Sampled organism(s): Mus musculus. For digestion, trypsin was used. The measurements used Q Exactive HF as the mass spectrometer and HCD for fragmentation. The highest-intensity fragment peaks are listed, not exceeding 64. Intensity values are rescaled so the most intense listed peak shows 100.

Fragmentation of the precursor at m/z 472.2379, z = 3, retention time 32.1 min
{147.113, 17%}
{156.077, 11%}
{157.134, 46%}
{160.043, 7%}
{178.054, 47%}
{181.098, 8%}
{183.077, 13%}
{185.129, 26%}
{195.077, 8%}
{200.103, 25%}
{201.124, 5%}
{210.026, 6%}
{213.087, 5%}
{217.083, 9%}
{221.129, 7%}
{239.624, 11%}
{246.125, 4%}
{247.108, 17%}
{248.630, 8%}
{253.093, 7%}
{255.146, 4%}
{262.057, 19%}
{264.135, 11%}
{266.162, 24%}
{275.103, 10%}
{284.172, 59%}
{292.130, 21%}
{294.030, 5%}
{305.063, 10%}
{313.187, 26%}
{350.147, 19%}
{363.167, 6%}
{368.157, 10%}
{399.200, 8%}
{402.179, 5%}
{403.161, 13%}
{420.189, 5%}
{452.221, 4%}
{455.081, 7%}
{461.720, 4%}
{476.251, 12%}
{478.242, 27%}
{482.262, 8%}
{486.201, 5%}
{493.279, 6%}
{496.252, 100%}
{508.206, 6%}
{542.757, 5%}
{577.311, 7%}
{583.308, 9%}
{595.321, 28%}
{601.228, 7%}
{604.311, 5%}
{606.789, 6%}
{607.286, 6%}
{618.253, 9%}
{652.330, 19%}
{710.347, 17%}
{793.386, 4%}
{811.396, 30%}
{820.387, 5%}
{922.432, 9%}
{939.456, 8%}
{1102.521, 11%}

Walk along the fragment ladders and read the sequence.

The precursor ion at m/z 472.2379 carries charge 3+, so its neutral mass is 1413.692 Da.

y ions: C-terminus first, starting mass water plus a proton (19.018):
y1 147.113: +128.095 = K
y2 284.172: +137.059 = H
y3 399.200: +115.028 = D
y4 496.252: +97.052 = P
y5 595.321: +99.069 = V
y6 710.347: +115.026 = D
y7 811.396: +101.049 = T
y8 939.456: +128.060 = Q
y9 1102.521: +163.065 = Y
Taking the last y ion from MH+ leaves 312.18 = an unassigned stretch

b ions read from the N-terminal end; the starting point is a proton (1.007):
b2 185.129: +184.122 = a gap that may be A + L/I (this step gives no order)
b3 313.187: +128.058 = Q
b4 476.251: +163.064 = Y
b5 604.311: +128.060 = Q
b7 820.387: +216.076 = a gap that may be D + T, or E + S (this step gives no order)

These singly charged ions give only part of the sequence: <184.122>QYQTDVPDHK.

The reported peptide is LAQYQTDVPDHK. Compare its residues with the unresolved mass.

184.122: LA, 184.121 by calculation
Total: 1413.689 Da calculated, 1413.692 Da from the precursor.

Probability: 0.99
Peak assignments:
147.113,y1
157.134,a2
185.129,b2
200.103,y3²⁺
213.087,PD internal
217.083,TD internal
239.624,y4-H2O²⁺
248.630,y4²⁺
253.093,DH internal
264.135,QY-CO internal
266.162,y2-H2O
284.172,y2
292.130,QY internal
313.187,b3
350.147,PDH internal
363.167,AQY internal
399.200,y3
420.189,QYQ internal
461.720,y8-NH3²⁺
476.251,b4
478.242,y4-H2O
496.252,y4
508.206,YQTD internal
542.757,y9-H2O²⁺
577.311,y5-H2O
595.321,y5
604.311,b5
606.789,y10-H2O²⁺
607.286,y10-H2O²⁺ M+1
710.347,y6
793.386,y7-H2O
811.396,y7
820.387,b7
922.432,y8-NH3
939.456,y8
1102.521,y9